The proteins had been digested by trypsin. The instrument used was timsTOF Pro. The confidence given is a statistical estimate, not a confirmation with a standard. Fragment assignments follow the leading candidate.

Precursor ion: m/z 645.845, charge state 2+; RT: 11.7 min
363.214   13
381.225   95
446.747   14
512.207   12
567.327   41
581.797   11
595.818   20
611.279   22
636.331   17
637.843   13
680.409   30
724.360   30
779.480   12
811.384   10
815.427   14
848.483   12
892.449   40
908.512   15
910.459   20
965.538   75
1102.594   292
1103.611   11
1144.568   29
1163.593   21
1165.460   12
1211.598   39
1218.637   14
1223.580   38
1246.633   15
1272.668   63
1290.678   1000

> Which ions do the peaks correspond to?
y3-H2O 363.214
y3 381.225
b5 512.207
y5 567.327
b6 611.279
y6 680.409
b7 724.360
y7 779.480
b8 811.384
b9-H2O 892.449
y8 908.512
b9 910.459
y9 965.538
y10 1102.594
b11 1144.568
p 1290.678

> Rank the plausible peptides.
TSHGEVISVPHK, 0.99

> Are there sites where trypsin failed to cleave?
No site was missed.

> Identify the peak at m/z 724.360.
m/z 724.360 is labelled b7, which refers to the first 7 residues (TSHGEVI), charge 1+.

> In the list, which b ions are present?
b5, b6, b7, b8, b9 and b11.